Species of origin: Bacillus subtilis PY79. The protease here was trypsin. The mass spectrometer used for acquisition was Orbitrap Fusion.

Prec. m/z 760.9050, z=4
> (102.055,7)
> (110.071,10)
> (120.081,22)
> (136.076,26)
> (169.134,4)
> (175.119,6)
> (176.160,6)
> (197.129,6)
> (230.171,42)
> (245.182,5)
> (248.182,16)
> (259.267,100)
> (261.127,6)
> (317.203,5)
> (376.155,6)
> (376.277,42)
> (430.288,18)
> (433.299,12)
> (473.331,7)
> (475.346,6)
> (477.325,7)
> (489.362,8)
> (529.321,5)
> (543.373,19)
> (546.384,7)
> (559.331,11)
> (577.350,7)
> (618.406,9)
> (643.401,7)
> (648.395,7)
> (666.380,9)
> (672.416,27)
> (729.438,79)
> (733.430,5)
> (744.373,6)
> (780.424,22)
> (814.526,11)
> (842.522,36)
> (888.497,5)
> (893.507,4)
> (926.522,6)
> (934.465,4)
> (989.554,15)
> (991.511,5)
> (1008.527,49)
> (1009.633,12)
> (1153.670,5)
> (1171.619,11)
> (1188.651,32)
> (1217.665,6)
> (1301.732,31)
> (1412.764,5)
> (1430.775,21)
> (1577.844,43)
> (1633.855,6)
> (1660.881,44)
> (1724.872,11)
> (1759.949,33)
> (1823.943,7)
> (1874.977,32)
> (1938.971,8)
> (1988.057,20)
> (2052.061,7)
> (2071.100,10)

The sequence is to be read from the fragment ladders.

The precursor at m/z 760.9050 with charge 4+ has a neutral mass of 3039.591 Da.

y series from the C-terminal end, starting value H2O + H+ (19.018):
y1 376.277: +357.259 = K(+229.16)
y3 618.406: +242.129 = a gap that may be E + L/I (this step gives no order)
y4 733.430: +115.024 = D
y? 1188.651: +455.221 = an open gap
y? 1301.732: +113.081 = L/I
y? 1430.775: +129.043 = E
y? 1577.844: +147.069 = F
y? 1724.872: +147.028 = M(+15.99)
y? 1823.943: +99.071 = V
y? 1938.971: +115.028 = D
y? 2052.061: +113.090 = L/I
The last y ion falls 988.54 short of MH+, which corresponds to an open gap

b ions, from the N-terminus, starting at a proton (1.007):
b1 317.203: +316.196 = S with the terminal +229.16
b2 430.288: +113.085 = L/I
b3 543.373: +113.085 = L/I
b4 672.416: +129.043 = E
b5 729.438: +57.022 = G
b6 842.522: +113.084 = L/I
b7 989.554: +147.032 = M(+15.99)
b9 1217.665: +228.111 = a gap that may be D + L/I, or E + V, or M + P (this step gives no order)

Partial sequence: [TMT6plex]-SLLEGLM[Oxidation]LDVM[Oxidation]FEL[455.221 Da]D[242.129 Da]K[TMT6plex]. Read L as L or I.

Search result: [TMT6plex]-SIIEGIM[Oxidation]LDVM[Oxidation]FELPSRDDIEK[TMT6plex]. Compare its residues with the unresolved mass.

455.221 = PSRD (calculated 455.213)
242.129 = IE (calculated 242.127)
Calculated mass 3039.591 Da; observed 3039.591 Da.

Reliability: 0.98
Fragment annotation: 729.438 (b_5), 1660.881 (y_12-CH4SO), 1577.844 (y_11), 376.277 (y_1), 230.171 (whole tag), 842.522 (b_6), 1759.949 (y_13-CH4SO), 1188.651 (y_8), 1874.977 (y_14-CH4SO), 1301.732 (y_9), 672.416 (b_4), 780.424 (y_11-H2O++), 120.081 (Imm-F), 1430.775 (y_10), 1988.057 (y_15-CH4SO), 543.373 (b_3), 430.288 (b_2), 989.554 (b_7), 1724.872 (y_12), 1171.619 (y_8-NH3), 814.526 (a_6), 618.406 (y_3), 1938.971 (y_14), 1823.943 (y_13), 2052.061 (y_15), 102.055 (Imm-E), 261.127 (int(IM[Oxidation])), 1217.665 (b_9), 376.155 (int(M[Oxidation]LD)), 733.430 (y_4), 317.203 (b_1), 1412.764 (y_10-H2O), 1153.670 (b_9-CH4SO)